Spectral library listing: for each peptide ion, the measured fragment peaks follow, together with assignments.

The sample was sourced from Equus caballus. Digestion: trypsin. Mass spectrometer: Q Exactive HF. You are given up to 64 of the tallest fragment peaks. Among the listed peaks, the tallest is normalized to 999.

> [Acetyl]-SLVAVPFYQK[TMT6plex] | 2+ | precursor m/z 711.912
110.072	12	?
120.081	27	F immonium
136.075	24	Y immonium
143.118	15	int VA-CO
171.112	31	int VA
185.165	16	int LV-CO
189.123	25	?
197.128	24	int VP
213.159	25	int LV
217.133	132	int PF-CO
225.123	418	b2-H2O
230.170	195	whole tag
243.134	472	b2
245.128	116	int PF
248.180	11	?
283.144	15	?
284.196	26	int LVA
296.196	10	?
302.987	26	?
313.244	12	?
314.207	183	a3
324.191	16	b3-H2O
342.202	999	b3
375.272	12	?
376.275	208	y1
395.229	10	b4-H2O
408.191	38	int PFY
413.239	277	b4
456.263	22	y5 2+
486.323	16	y2-H2O
487.307	37	y2-NH3
504.334	199	y2
536.249	13	int PFYQ
667.397	252	y3
682.355	11	?
814.465	87	y4
894.490	19	y5-NH3
910.517	36	?
911.518	607	y5
1010.588	28	y6
1081.624	19	y7
Assignment confidence: confident, 99%

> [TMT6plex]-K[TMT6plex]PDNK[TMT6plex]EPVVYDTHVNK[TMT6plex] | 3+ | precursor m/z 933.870
110.072	114	H immonium
156.123	78	?
158.136	103	?
159.133	73	?
173.150	61	?
175.156	44	?
176.159	116	?
188.159	63	?
230.170	999	whole tag
239.113	46	int TH
248.181	86	?
363.726	62	y4 2+
376.275	254	y1
400.257	79	b3 2+
414.250	44	y5 2+
464.281	59	?
473.291	50	y2-NH3
490.318	502	y2
559.433	161	a1
587.427	637	b1
589.386	324	y3
592.340	112	?
621.909	55	?
635.908	93	b5 2+
686.431	198	?
700.428	479	b6 2+
700.889	42	y10 2+
726.445	182	y4
730.429	141	?
748.954	107	b7 2+
755.403	105	?
784.492	221	?
798.489	273	b8 2+
799.506	373	b3
813.432	63	int PDNK[TMT6plex]E
827.492	409	y5
834.026	59	?
848.023	184	b9 2+
925.515	43	?
927.874	91	prec-H2O 3+
928.205	188	prec-NH3 3+
929.554	67	b10 2+
942.520	140	y6
987.068	323	b11 2+
1001.061	165	y13 2+
1037.592	75	b12 2+
1092.123	74	?
1105.582	197	y7
1106.121	106	b13 2+
1106.607	115	?
1107.103	249	y15 2+
1112.651	107	?
1155.655	43	b14 2+
1204.652	137	y8
1242.728	50	?
1285.729	49	?
1312.739	77	?
1321.249	163	?
1321.749	413	?
1386.710	52	?
1399.854	84	b6
1400.764	236	y10
1709.923	61	?
2056.075	43	?
Assignment confidence: confident, 99%

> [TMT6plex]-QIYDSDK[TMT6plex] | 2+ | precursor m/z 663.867
110.072	75	?
112.087	23	?
120.081	22	?
136.076	29	Y immonium
158.092	29	?
173.150	52	?
175.119	84	?
175.156	38	?
176.160	104	?
183.076	26	?
186.153	26	?
188.159	71	?
200.103	25	?
213.158	87	?
229.167	32	?
230.170	999	whole tag
247.197	39	?
248.180	49	?
318.669	24	?
330.233	168	a1
330.270	31	?
357.225	27	?
358.228	526	b1
367.228	63	?
376.275	577	y1
420.713	32	?
443.317	78	a2
447.312	32	?
463.307	120	?
464.311	231	?
471.313	180	b2
487.298	57	?
491.303	51	y2
513.745	52	?
530.349	40	?
571.339	32	?
575.344	24	?
578.334	270	y3
589.329	37	?
592.368	54	?
599.347	42	?
606.381	28	a3
627.342	38	?
627.843	44	?
628.370	47	?
634.375	72	b3
636.331	23	?
645.397	59	?
646.380	35	?
655.355	43	prec-NH3 2+
693.361	118	y4
738.349	33	?
749.403	227	b4
840.379	52	?
856.424	160	y5
911.418	26	?
951.461	152	b6
969.515	124	y6
1097.574	63	?
1151.588	36	?
1152.583	43	?
1168.607	153	?
1169.609	281	?
1173.611	24	?
Assignment confidence: confident, 99%

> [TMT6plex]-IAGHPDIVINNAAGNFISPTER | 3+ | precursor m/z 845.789
110.072	89	H immonium
120.081	16	F immonium
158.097	16	?
175.120	113	y1
185.121	35	?
201.116	15	?
213.092	174	?
228.134	17	int IN
229.103	39	?
230.166	63	?
248.177	16	?
290.692	56	?
291.186	16	?
298.175	56	int ISP
300.131	29	int NNA
304.166	15	?
304.689	108	b4 2+
315.257	22	a1
326.171	105	int PDI
327.181	15	?
342.188	16	?
343.247	43	?
374.737	24	?
376.269	17	?
397.233	27	?
410.227	31	?
410.729	999	b6 2+
414.286	33	?
425.239	36	int PDIV
453.274	313	?
466.770	14	?
467.271	423	b7 2+
471.312	127	b3
485.235	49	y4-NH3
493.802	14	?
502.263	79	y4
502.808	77	?
503.294	49	?
516.805	235	b8 2+
559.331	15	?
564.373	21	?
572.266	25	y5-NH3
573.334	45	?
573.849	21	?
580.376	108	a4
589.293	98	y5
608.371	300	b4
630.368	32	b10 2+
687.390	22	b11 2+
702.377	51	y6
722.908	22	b12 2+
820.451	60	b6
849.446	36	y7
933.535	32	b7
963.489	24	y8
1020.510	99	y9
1032.604	29	b8
1091.547	105	y10
1162.585	47	y11
1276.628	43	y12
1373.657	27	?
1390.672	74	y13
1401.641	15	?
1503.755	42	y14
Assignment confidence: confident, 99%

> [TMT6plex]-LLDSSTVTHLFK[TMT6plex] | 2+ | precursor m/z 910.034
110.072	365	H immonium
120.081	115	F immonium
136.076	65	?
155.126	31	?
157.133	31	?
159.133	33	?
173.149	65	?
175.119	41	?
175.156	35	?
176.160	66	?
186.153	34	?
188.159	72	?
230.170	999	whole tag
239.114	34	int TH
248.180	348	?
261.123	84	?
301.243	41	?
315.259	199	a1
329.238	44	?
343.254	382	b1
352.198	33	int THL
374.207	75	?
376.275	400	y1
428.343	36	a2
456.338	130	b2
473.328	48	?
523.344	389	y2
571.365	419	b3
592.329	30	b9 2+
632.392	40	?
636.428	239	y3
658.397	73	b4
712.386	34	?
745.428	78	b5
773.486	172	y4
818.483	39	a6
828.467	49	b6-H2O
846.477	140	b6
870.499	31	?
874.534	158	y5
901.035	48	prec-H2O 2+
901.534	71	prec-NH3 2+
917.549	32	a7
927.537	53	b7-H2O
945.545	113	b7
973.602	44	y6
1002.559	31	?
1028.585	94	b8-H2O
1046.592	208	b8
1074.651	39	y7
1155.656	39	a9
1161.682	40	y8
1165.642	51	b9-H2O
1183.652	119	b9
1248.715	127	y9
1296.734	63	b10
1363.744	61	y10
1443.804	35	b11
1476.828	56	y11
1477.827	60	y11 isotope
1644.926	33	?
1660.947	48	?
1661.949	148	?
1663.955	172	?
Assignment confidence: confident, 99%

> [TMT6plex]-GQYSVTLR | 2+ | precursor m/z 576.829
110.072	107	?
112.087	96	R-NH3 immonium
115.087	49	?
116.071	103	?
136.076	144	Y immonium
156.113	73	?
158.092	189	y1-NH3
173.150	36	?
175.119	999	y1
176.159	41	?
186.153	53	?
187.144	183	int TL-CO
188.160	65	?
212.940	230	?
215.139	111	int TL
230.170	647	whole tag
248.181	416	?
259.197	50	a1
271.176	191	y2-NH3
287.191	129	b1
288.203	89	y2
301.244	36	?
324.171	107	?
329.239	39	?
333.176	110	?
354.213	32	?
372.224	76	y3-NH3
373.705	48	?
376.275	106	?
387.255	88	a2
389.250	76	y3
396.255	34	?
415.250	227	b2
424.228	54	?
424.250	69	?
433.234	69	?
463.308	38	?
488.319	44	y4
544.328	33	?
550.319	92	a3
554.820	141	?
561.826	32	?
567.827	112	prec-H2O 2+
579.318	33	?
587.313	42	?
637.351	86	a4
647.334	152	b4-H2O
665.345	544	b4
736.420	117	a5
738.415	107	y6
746.402	48	b5-H2O
764.413	347	b5
821.430	104	?
837.466	55	a6
847.450	140	b6-H2O
865.462	263	b6
923.495	192	?
950.501	34	?
951.501	40	?
977.507	79	?
980.521	52	?
994.532	452	?
995.529	858	?
998.540	469	?
Assignment confidence: confident, 99%